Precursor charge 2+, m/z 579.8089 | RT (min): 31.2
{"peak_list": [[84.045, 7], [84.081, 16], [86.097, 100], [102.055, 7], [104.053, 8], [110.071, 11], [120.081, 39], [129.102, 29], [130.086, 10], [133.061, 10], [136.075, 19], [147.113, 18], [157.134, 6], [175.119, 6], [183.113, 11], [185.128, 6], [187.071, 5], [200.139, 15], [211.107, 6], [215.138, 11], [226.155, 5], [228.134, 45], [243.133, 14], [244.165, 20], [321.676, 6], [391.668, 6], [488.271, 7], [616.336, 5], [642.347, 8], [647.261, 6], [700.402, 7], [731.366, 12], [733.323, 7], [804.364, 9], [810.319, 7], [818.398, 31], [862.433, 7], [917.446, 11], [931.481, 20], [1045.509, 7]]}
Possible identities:
  INLSDQNNLK	very high
PTMs: none; Error: -0.7 ppm; Bonds covered: 5 of 9; Observed mass: 1157.603 Da; Order not fixed by the main ion series: I1-N2, Q6-L9
Ions assigned: 147.113 is y1, 616.336 is y5, 731.366 is y6, 818.398 is y7, 931.481 is y8, 228.134 is b2, 129.102 is y1-H2O, 130.086 is y1-NH3, 211.107 is b2-NH3, 200.139 is a2, 84.045 is imm Q-NH3, 84.081 is imm K-NH3, 86.097 is imm L/I

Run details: The sample material stems from Maribacter sp. MAR_2009_72. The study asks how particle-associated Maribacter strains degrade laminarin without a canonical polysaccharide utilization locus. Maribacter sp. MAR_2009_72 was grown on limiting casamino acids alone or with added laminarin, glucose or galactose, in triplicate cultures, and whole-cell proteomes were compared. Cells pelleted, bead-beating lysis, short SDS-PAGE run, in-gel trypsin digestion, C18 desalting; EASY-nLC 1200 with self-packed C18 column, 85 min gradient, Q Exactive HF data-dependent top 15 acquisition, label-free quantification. Sample conditions: strain: MAR_2009_72 (DSM 29384); material: cells; medium: HaHa_100V with 0.3 g/L casamino acids; treatment: galactose; dose: 2 g/L; time: harvest at OD600 0.25. The peptides come from proteins digested with trypsin. Spectra were acquired by HCD fragmentation; the instrument was Q Exactive HF.